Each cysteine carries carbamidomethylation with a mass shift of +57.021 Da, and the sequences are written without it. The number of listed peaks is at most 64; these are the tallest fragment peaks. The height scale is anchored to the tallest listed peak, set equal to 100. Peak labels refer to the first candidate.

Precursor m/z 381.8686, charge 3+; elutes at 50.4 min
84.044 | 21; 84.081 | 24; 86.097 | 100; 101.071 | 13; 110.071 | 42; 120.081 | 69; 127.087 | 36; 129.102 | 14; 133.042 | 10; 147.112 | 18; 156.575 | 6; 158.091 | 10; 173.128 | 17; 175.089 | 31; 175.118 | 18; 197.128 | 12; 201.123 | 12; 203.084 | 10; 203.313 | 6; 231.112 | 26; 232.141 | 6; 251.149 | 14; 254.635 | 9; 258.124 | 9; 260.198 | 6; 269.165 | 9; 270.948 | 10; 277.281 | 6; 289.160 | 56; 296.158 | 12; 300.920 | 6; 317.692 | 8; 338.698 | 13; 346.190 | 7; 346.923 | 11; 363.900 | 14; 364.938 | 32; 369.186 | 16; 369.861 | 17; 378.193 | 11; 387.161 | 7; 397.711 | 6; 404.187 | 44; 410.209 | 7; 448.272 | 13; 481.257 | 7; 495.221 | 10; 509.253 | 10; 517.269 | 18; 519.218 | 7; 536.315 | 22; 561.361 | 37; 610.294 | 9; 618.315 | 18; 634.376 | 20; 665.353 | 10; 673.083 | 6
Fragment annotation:
84.044	imm. Q-NH3
86.097	imm. L/I
101.071	a1
110.071	imm. H
120.081	imm. F
158.091	y1-NH3
175.118	y1
232.141	y2
251.149	int. LH
254.635	b4-H2O²⁺
258.124	b2-H2O
289.160	y3
369.186	y7-H2O²⁺
378.193	y7²⁺
387.161	y4-NH3
404.187	y4
509.253	b4-NH3
517.269	y5
610.294	b5-NH3
618.315	y6
Putative IDs:
1. QFLHTLDGGR (99%)
PTMs: none | Chemical formula: C50H78N16O15 | Matched intensity: 49% | Species: Bacillus atrophaeus | Measured neutral mass: 1142.584 Da | Order not fixed by the main ion series: Q1-L3

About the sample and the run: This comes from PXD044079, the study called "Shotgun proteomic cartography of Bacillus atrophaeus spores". The sample derives from Bacillus atrophaeus ATCC 9372. Shotgun proteomics was used to catalogue the proteome of Bacillus atrophaeus spores, a biological indicator used to test decontamination procedures. Four spore protein samples were analysed. Enzyme: trypsin. What were the spectra measured on? Q Exactive HF.